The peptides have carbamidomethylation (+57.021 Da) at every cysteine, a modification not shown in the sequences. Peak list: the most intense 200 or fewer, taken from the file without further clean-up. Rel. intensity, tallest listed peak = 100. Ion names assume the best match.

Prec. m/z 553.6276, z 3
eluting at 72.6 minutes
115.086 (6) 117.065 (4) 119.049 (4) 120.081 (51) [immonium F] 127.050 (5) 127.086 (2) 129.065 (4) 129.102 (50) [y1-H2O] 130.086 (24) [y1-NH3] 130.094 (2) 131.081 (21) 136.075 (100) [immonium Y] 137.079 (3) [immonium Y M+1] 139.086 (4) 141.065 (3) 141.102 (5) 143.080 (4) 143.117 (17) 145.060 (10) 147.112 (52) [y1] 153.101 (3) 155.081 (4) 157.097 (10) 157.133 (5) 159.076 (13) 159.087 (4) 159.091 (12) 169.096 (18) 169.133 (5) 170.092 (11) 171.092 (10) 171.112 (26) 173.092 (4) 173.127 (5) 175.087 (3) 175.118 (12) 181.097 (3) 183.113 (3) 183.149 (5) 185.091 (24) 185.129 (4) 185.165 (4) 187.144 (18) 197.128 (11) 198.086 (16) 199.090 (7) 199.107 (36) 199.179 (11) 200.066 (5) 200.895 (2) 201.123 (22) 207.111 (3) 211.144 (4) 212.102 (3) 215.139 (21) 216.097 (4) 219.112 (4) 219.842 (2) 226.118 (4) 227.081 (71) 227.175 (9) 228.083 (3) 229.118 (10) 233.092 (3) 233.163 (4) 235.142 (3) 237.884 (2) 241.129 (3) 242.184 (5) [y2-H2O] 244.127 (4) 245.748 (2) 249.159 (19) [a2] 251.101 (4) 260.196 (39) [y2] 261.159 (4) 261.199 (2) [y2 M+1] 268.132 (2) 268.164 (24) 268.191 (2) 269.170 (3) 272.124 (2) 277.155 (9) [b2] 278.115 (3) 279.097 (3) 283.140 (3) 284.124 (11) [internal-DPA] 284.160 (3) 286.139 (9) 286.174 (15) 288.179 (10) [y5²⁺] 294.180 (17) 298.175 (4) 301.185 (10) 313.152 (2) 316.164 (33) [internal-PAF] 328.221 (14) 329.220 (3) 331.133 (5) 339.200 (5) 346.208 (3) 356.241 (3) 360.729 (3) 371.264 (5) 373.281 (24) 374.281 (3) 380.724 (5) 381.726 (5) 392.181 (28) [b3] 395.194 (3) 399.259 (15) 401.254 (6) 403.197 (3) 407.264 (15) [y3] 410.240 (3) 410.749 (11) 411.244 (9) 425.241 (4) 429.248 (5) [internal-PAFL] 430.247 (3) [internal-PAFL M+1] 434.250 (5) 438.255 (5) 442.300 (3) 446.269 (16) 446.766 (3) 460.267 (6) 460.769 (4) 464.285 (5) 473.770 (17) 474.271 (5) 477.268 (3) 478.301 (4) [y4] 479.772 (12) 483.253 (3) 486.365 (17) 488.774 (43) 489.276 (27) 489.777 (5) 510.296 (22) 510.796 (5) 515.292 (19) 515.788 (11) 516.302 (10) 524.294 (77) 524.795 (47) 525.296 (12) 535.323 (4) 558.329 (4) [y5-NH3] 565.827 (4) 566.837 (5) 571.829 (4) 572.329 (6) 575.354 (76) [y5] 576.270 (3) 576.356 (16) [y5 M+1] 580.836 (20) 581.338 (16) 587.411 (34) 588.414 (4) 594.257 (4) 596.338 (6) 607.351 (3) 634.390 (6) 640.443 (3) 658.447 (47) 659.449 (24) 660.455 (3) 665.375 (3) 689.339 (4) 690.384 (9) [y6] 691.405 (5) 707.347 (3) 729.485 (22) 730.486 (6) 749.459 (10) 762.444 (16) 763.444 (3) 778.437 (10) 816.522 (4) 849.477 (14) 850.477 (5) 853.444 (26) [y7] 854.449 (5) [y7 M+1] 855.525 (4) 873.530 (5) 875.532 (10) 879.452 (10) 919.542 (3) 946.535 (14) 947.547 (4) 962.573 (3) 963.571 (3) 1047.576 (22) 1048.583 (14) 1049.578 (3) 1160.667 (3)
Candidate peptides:
1. YLDITTVYDPAFLK | firm
Chemical formula: C80H119N15O23; Monoisotopic mass: 1657.8603 Da; Intensity explained: 27%; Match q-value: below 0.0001; From protein: Uncharacterized protein (PTTT1_LOCUS43902, A0A8J9SF46); Location: 27-40; Species: Phaeodactylum tricornutum; Observed mass: 1657.861 Da; Order not fixed by the main ion series: Y1-L2, I4-V7

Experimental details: organism=Phaeodactylum tricornutum. Conditions of this sample: material: cells. The peptides result from digestion with trypsin. Spectra were acquired on Q Exactive Plus.